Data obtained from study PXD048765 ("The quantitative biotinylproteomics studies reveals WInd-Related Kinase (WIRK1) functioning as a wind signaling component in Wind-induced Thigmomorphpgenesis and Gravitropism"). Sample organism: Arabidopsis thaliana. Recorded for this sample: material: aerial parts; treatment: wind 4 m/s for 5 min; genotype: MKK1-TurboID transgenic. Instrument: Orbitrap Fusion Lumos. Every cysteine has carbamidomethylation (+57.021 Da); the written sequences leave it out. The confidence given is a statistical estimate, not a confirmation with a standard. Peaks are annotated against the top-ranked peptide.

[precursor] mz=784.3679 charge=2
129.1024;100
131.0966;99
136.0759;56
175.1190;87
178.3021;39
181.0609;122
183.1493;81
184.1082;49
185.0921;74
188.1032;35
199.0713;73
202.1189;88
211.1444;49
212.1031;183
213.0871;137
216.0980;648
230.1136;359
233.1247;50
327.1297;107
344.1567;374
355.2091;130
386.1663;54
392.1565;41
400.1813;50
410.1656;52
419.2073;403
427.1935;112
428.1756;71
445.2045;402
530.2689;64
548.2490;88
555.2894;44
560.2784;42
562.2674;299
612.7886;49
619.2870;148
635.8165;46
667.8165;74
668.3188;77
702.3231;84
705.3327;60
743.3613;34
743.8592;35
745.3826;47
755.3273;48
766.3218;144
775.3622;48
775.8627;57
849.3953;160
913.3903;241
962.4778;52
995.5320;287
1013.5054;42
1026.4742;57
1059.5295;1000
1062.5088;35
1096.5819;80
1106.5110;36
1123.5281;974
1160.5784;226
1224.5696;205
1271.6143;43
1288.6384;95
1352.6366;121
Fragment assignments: y1 = 175.1190, internal-PI-CO = 183.1493, a2 = 188.1032, b2-NH3 = 199.0713, internal-QT-CO = 202.1189, internal-PI = 211.1444, internal-QT-H2O = 212.1031, b2 = 216.0980, internal-QT = 230.1136, b3-NH3 = 327.1297, b3 = 344.1567, y3-CH4SO = 355.2091, y3 = 419.2073, b4-H2O = 427.1935, b4-NH3 = 428.1756, b4 = 445.2045, y9-CH4SO²⁺ = 530.2689, y4 = 548.2490, y5-CH4SO = 555.2894, y9²⁺ = 562.2674, y10²⁺ = 612.7886, y5 = 619.2870, y11-H2O²⁺ = 667.8165, y11-H2O²⁺ iso1 = 668.3188, y6-CH4SO = 702.3231, internal-PIFM(+15.99)AE = 705.3327, y6 = 766.3218, precursor-H2O²⁺ = 775.3622, precursor-H2O²⁺ iso1 = 775.8627, y7-CH4SO = 849.3953, y7 = 913.3903, y8-CH4SO = 962.4778, y8 = 1026.4742, y9-CH4SO = 1059.5295, y9-NH3 = 1106.5110, y9 = 1123.5281, y10-CH4SO = 1160.5784, y10 = 1224.5696, y11-CH4SO = 1288.6384, y11 = 1352.6366
Proposed peptide: SQQTPIFM(+15.99)AEPM(+15.99)R
Reliability: firm, 99%
Modifications: oxidation on M8 and oxidation on M12; Calculated monoisotopic mass: 1566.7170 Da; Matched intensity: 82%; Bond coverage: 10 of 12; Source protein: Phototropin-1 (PHOT1, O48963); Position in protein: 835-847; Measured neutral mass: 1566.721 Da; Residues the ladder does not order: S1-Q2, P11-M12